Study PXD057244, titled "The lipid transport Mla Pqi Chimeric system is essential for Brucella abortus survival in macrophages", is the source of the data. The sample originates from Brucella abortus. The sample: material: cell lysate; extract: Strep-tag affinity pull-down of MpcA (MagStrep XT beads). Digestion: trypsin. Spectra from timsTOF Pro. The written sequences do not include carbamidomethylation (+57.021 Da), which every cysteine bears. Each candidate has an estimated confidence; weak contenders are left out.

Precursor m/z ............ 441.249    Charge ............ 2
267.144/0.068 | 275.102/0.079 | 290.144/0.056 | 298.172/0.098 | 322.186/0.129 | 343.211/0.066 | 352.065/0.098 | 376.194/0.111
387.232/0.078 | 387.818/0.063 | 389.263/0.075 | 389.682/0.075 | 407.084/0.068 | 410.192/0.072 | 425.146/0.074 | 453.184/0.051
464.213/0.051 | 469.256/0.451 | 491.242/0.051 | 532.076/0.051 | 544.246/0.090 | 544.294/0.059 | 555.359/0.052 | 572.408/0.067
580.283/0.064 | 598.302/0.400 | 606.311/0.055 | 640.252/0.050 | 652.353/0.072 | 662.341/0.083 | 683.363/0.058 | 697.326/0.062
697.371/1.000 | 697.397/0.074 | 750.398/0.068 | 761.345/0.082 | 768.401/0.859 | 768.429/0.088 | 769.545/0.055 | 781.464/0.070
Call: IAVEFFR 99%
Elemental formula: C43H64N10O10 | Intensity explained: 58% | Bond coverage: 5 of 6 | Source protein: Phosphatidylglycerol--prolipoprotein diacylglyceryl transferase (lgt, Q57BY9) | Measured neutral mass: 880.483 Da | Order not shown by the fragments: F6-R7
Peak assignments: 322.186 y2, 469.256 y3, 598.302 y4, 697.371 y5, 768.401 y6, 580.283 y4-H2O, 750.398 y6-H2O, 376.194 y6-NH3^2